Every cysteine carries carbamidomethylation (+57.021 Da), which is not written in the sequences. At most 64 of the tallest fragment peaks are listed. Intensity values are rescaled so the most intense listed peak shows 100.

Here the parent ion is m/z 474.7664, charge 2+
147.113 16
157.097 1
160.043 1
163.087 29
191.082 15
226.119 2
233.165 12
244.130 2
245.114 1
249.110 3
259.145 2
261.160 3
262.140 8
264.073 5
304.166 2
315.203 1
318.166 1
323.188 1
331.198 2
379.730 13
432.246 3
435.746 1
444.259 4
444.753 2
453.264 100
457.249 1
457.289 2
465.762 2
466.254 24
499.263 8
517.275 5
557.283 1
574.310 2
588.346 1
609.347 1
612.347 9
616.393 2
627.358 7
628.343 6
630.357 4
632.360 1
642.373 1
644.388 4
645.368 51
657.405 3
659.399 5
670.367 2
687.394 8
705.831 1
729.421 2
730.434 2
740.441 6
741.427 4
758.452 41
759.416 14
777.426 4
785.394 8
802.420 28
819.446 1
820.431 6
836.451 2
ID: (+43.01)-FLGRGLDK (highly likely, 90%)
Chemical formula: C42H69N13O12; Explained intensity: 57%; Backbone bonds with an ion: 7 of 7; Protein: Insulin receptor substrate 4 (IRS4, O14654); Protein positions: 836-843; Organism: Homo sapiens; Neutral mass: 947.518 Da; Residues the ladder does not order: none
Fragment annotation: y1 147.113, a1 163.087, b1 191.082, y2-H2O 244.130, y2-NH3 245.114, b4(2+) 259.145, y2 262.140, b2 304.166, y6(2+) 323.188, y7(2+) 379.730, y4 432.246, prec-H2O(2+) 465.762, prec-NH3(2+) 466.254, b5-NH3 557.283, b5 574.310, y5 588.346, y6-H2O 627.358, y6-NH3 628.343, y6 645.368, a6 659.399, b6-NH3 670.367, b6 687.394, y7-H2O 740.441, y7-NH3 741.427, y7 758.452, b7-NH3 785.394, b7 802.420

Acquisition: Species listed for the study: Homo sapiens and Mus musculus. Sample details: genotype: JMJD5 catalytically dead mutant. The protein sample was treated with trypsin for digestion. Spectra were acquired by HCD fragmentation; the instrument was Orbitrap Fusion Lumos.